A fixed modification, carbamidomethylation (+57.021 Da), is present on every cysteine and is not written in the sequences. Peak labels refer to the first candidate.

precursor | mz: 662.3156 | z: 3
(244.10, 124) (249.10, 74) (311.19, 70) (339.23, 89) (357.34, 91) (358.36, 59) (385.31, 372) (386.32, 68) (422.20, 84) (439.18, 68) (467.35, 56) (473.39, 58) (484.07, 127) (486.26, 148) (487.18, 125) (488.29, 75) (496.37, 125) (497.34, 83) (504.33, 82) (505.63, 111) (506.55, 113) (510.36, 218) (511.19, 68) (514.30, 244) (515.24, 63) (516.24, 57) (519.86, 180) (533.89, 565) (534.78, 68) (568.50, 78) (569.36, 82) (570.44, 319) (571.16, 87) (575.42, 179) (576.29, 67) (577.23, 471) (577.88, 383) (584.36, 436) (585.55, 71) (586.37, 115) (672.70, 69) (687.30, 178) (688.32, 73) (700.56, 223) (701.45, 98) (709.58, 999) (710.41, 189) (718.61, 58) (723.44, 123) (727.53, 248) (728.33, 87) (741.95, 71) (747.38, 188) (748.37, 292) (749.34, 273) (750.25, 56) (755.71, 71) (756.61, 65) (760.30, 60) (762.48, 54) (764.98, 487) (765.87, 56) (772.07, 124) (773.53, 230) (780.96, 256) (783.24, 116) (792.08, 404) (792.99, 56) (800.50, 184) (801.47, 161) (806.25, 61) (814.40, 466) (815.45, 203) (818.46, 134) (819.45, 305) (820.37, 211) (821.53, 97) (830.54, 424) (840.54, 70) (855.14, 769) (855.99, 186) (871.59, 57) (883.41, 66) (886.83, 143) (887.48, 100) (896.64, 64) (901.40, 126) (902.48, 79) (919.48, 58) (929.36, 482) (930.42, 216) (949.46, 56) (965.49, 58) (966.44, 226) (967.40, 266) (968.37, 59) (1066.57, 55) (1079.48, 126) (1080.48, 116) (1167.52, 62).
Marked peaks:
y3 385.31
y4 514.30
y6 814.40
y7 929.36
y8 1066.57
y8^2 533.89
y9 1167.52
y9^2 584.36
y11^2 709.58
y12^2 773.53
y13^2 855.14
y13^3 570.44
b6 818.46
b9^2 586.37
y4-H2O 496.37
b3-H2O 422.20
b5-H2O 687.30
b7-H2O 901.40
b8-H2O^2 519.86
b9-H2O^2 577.23
b11-H2O^2 727.53
b12-H2O^2 792.08
a2 249.10
y3 M+1 386.32
y4 M+1 515.24
y6 M+1 815.45
b7-H2O M+1 902.48
y7 M+1 930.42
Top hit: EFYQHLTHDWNEPLR
Posterior probability: 99%
PTMs: none | Precursor error: +1.1 ppm | Matched intensity: 46% | Protein match: Chaperone protein HtpG (htpG, P61184) | Species: Bdellovibrio bacteriovorus | Neutral mass: 1983.925 Da

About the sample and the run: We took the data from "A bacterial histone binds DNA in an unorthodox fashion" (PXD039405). Recorded for this sample: organism: Bdellovibrio bacteriovorus; material: cells; extract: sucrose gradient top fraction (soluble cytosolic proteins); method: LTQ Orbitrap Velos, CID, 120 min stepped gradient. Proteolytic enzyme: trypsin. The technique used to fragment the peptides was CID. Low-resolution MS/MS; allow 0.5 m/z on fragment masses.